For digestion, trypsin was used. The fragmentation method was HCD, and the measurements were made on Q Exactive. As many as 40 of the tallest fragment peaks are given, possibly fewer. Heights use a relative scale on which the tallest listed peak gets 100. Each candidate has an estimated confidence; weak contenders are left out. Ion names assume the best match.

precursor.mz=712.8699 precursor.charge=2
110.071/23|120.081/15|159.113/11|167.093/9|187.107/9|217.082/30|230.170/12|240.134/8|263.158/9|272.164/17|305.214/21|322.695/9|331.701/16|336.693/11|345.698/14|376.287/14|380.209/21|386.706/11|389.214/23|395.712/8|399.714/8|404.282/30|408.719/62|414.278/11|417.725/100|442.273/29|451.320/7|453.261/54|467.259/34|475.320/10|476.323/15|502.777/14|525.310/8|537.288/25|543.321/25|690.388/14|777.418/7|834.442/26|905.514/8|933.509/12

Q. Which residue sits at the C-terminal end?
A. Serine, i.e. S.

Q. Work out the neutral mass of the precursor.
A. 1423.725 Da, which is the difference m/z − 1.00728 multiplied by 2.

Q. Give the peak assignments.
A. imm. H at 110.071, imm. F at 120.081, int SV-CO at 159.113, int SV at 187.107, y2-H2O at 217.082, whole tag at 305.214, b5-H2O²⁺ at 408.719, a1 at 414.278, b5²⁺ at 417.725, b1 at 442.273, b6²⁺ at 467.259, b7²⁺ at 502.777, b2-H2O at 525.310, b8-H2O²⁺ at 537.288, b2 at 543.321, b3 at 690.388, b4 at 777.418, b5 at 834.442, a6 at 905.514, b6 at 933.509

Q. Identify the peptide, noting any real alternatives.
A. [TMTpro]-HTFSGVASVES (confidence 99%)

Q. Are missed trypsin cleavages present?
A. None.

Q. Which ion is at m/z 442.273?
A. m/z: 442.273 | Ion: b1 | Description: the first residue (H), charge 1+